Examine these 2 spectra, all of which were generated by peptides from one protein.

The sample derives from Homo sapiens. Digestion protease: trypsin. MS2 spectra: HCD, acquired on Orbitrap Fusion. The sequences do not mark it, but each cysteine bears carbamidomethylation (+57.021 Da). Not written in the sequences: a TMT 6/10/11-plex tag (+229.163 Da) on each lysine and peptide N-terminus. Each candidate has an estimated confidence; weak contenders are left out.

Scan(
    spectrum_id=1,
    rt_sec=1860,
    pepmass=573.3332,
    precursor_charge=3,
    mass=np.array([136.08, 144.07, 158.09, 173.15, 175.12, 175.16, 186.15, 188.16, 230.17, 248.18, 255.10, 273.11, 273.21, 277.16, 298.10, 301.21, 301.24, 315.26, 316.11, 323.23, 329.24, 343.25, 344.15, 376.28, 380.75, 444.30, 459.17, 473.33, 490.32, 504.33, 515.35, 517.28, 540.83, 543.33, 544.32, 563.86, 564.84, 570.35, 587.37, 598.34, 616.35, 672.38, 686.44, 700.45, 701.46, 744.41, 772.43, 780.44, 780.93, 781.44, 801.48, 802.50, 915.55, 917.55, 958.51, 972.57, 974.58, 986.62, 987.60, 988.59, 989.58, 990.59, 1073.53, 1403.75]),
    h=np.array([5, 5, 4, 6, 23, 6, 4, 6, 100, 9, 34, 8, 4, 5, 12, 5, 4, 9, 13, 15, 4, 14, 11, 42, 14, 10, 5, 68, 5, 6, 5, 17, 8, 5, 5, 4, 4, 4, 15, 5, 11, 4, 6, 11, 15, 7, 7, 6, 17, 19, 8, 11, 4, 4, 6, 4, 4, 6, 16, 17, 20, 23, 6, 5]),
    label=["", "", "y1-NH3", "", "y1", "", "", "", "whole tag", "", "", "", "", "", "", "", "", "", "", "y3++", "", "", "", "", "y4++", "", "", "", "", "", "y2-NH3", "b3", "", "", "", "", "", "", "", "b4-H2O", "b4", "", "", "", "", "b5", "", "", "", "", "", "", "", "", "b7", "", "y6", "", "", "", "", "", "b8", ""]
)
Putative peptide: GTEVQVDDIKR - 0.99

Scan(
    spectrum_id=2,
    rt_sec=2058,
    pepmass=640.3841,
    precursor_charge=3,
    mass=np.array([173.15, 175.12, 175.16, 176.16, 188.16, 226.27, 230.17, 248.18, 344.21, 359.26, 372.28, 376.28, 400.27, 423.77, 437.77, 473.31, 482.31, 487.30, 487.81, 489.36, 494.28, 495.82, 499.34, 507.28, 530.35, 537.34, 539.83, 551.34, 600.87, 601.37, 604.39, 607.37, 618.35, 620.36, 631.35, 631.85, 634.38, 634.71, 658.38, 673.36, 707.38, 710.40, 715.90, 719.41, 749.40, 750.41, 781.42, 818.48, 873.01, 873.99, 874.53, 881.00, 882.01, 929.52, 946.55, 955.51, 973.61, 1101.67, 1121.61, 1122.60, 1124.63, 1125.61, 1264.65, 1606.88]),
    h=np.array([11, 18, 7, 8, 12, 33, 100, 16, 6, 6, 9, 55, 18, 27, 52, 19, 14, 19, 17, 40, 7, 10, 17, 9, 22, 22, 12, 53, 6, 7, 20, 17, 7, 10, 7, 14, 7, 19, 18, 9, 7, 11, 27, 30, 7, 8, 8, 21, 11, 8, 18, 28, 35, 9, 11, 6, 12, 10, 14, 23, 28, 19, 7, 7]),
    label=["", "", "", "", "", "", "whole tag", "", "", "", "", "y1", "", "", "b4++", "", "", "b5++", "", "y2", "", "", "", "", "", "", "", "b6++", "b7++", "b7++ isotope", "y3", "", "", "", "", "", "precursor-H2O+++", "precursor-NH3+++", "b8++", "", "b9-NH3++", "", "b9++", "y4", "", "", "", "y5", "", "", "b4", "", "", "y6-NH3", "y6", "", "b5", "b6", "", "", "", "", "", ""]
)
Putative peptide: KGTEVQVDDIK - 0.99

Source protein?
RuvB-like 2 (RUVBL2, Q9Y230).

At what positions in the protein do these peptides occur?
KGTEVQVDDIK (417-427), GTEVQVDDIKR (418-428).

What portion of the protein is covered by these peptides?
In residues: 12 of 463, or 3%.